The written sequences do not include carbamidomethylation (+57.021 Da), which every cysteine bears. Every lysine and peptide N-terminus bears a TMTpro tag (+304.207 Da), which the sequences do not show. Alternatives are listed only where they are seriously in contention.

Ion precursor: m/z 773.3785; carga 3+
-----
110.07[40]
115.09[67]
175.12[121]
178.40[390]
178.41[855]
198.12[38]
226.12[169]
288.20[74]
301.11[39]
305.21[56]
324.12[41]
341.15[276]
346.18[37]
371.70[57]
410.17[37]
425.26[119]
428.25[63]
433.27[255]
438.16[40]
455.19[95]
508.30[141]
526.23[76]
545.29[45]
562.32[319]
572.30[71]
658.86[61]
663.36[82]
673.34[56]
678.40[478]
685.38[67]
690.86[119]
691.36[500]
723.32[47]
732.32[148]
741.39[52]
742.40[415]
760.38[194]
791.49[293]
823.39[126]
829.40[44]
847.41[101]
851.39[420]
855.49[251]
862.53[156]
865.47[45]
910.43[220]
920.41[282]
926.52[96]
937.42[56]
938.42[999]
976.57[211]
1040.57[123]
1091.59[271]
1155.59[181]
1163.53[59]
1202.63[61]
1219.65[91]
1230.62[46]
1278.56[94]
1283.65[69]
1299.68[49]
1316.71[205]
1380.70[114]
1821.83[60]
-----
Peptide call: QEECSPQDNALGLM[Oxidation]HLR
Posterior probability: 0.99
Mods: oxidation on M14; Calculated mass: 2317.1116 Da; Precursor error: +0.9 ppm; Cleavages seen: 16 of 16; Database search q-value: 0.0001; From protein: WD repeat and FYVE domain-containing protein 3 (WDFY3, Q8IZQ1); Position in protein: 13-29; Measured neutral mass: 2317.114 Da
Fragment matches: 110.07 -> immonium H, 175.12 -> y1, 198.12 -> int(PQ-CO), 226.12 -> int(PQ), 288.20 -> y2, 301.11 -> int(DNA), 305.21 -> whole tag, 341.15 -> int(PQD), 371.70 -> y6++, 425.26 -> y3, 428.25 -> y7++, 433.27 -> b1, 455.19 -> int(PQDN), 508.30 -> y4-CH4SO, 526.23 -> int(PQDNA), 545.29 -> b2-NH3, 562.32 -> b2, 572.30 -> y4, 658.86 -> y12-CH4SO++, 663.36 -> a3, 673.34 -> b3-H2O, 678.40 -> y6-CH4SO, 685.38 -> y5, 690.86 -> y12++, 691.36 -> b3, 742.40 -> y6, 791.49 -> y7-CH4SO, 823.39 -> a4, 851.39 -> b4, 855.49 -> y7, 862.53 -> y8-CH4SO, 910.43 -> a5, 920.41 -> b5-H2O, 926.52 -> y8, 938.42 -> b5, 976.57 -> y9-CH4SO, 1040.57 -> y9, 1091.59 -> y10-CH4SO, 1155.59 -> y10, 1163.53 -> b7, 1219.65 -> y11-CH4SO, 1278.56 -> b8, 1283.65 -> y11, 1316.71 -> y12-CH4SO, 1380.70 -> y12

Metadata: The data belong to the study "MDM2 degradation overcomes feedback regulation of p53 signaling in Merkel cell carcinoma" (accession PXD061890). Species sampled: Homo sapiens. Digestion enzyme: trypsin. Instrument: Orbitrap Fusion Lumos; fragmentation: HCD.